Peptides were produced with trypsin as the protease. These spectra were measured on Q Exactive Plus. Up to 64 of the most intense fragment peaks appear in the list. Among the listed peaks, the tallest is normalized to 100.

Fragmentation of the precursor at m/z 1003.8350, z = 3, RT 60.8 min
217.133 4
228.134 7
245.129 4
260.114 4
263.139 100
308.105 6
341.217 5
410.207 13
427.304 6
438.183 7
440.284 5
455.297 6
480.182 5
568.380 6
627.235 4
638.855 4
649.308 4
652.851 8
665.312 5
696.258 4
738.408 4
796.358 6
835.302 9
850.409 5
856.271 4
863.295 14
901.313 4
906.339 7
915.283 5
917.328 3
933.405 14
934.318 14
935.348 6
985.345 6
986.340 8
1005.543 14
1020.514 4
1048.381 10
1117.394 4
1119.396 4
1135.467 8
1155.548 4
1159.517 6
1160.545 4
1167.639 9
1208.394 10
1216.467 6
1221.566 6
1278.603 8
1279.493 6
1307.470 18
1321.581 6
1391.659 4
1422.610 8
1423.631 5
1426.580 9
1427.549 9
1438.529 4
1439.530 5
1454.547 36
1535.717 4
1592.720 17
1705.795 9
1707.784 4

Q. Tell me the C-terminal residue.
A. K (lysine).

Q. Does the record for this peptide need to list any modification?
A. Yes, specifically carbamidomethylation on C26.

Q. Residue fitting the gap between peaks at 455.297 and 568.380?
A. Between the peaks lies a gap of 113.083, matching leucine or isoleucine (L/I), for which the residue mass is 113.084.

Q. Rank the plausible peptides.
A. {"KVGAVIVEQDGAHLGLTSVSDHMNLC[Carbamidomethyl]MK": "confident, 99%"}

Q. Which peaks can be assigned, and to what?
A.
  228.134 internal-VGA
  341.217 internal-GAVI
  427.304 a5
  438.183 y3
  455.297 b5
  568.380 b6
  652.851 b13^2
  665.312 y5
  796.358 y6
  933.405 y7
  1135.467 y9
  1167.639 b12
  1221.566 y22^2
  1321.581 y11
  1391.659 y26^2
  1422.610 y12
  1535.717 y13
  1592.720 y14
  1705.795 y15